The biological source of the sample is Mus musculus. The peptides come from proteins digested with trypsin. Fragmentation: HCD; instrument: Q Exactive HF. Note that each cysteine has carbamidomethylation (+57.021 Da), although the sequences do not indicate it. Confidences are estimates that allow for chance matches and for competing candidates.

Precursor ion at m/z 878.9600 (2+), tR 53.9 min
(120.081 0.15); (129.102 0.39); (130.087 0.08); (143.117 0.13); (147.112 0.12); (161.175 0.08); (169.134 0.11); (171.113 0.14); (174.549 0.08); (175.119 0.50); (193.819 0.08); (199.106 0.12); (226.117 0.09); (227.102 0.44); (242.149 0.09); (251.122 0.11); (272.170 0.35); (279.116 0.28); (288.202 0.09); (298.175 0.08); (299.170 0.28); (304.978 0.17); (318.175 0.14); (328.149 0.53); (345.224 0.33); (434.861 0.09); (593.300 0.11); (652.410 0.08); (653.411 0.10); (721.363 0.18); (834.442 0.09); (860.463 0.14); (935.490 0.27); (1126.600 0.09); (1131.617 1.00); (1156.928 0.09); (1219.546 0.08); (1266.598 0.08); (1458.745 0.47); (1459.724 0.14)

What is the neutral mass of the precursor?
The value is 1755.905 Da, the product of (m/z − 1.00728) and 2.

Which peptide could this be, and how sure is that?
VAQPETPVTLQFQGNK 99%

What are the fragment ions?
120.081 -> immonium F, 129.102 -> y1-H2O, 130.087 -> y1-NH3, 143.117 -> a2, 147.112 -> y1, 171.113 -> b2, 298.175 -> internal TPV, 299.170 -> b3, 318.175 -> y3, 328.149 -> internal PET, 593.300 -> y5, 721.363 -> y6, 834.442 -> y7, 935.490 -> y8, 1131.617 -> y10, 1458.745 -> y13

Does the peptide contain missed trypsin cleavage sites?
No missed cleavages.

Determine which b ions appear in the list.
b2 and b3.

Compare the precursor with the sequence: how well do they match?
Against the calculated m/z of 878.9651, the error is -5.7 ppm.

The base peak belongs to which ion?
The ion y10 gives the peak at m/z 1131.617; it corresponds to the last 10 residues (PVTLQFQGNK), charge 1+.